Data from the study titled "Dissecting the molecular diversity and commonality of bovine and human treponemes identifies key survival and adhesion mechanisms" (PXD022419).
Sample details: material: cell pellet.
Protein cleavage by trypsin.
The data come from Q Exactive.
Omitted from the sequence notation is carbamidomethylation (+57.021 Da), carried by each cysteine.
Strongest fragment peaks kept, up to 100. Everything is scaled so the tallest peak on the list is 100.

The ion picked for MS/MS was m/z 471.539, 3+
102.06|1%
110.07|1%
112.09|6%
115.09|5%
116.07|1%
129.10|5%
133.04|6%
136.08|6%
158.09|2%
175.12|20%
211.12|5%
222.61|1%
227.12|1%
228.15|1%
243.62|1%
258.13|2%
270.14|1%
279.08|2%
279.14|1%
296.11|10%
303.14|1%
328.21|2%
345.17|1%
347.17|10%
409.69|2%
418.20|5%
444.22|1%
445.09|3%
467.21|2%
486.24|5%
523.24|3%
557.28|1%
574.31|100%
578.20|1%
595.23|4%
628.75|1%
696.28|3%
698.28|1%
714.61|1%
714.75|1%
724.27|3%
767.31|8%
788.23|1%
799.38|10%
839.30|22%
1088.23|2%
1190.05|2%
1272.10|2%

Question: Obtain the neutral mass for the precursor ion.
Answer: 1411.595 Da [(m/z − 1.00728) × 3].

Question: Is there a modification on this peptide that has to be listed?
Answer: No, there is none to report.

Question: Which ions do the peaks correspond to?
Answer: y1 +R (175.12), y3 +GD (347.17), y5 +AR (574.31), y6 2+ +D (345.17), y7 2+ +E (409.69), y8 2+ +D (467.21), b4 (595.23), b5 +E (724.27), b6 +D (839.30), y1-NH3 (158.09), y4-NH3 (486.24), y4-NH3 2+ (243.62), y5-NH3 (557.28), y5-NH3 2+ (279.14), b4-NH3 (578.20), a1 (133.04), a2 (296.11), a5 (696.28), int AR (228.15), Imm-E (102.06), Imm-R-NH3 (112.09), Imm-Y (136.08)

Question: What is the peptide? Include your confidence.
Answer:
#1 CYRDEDARGDR | high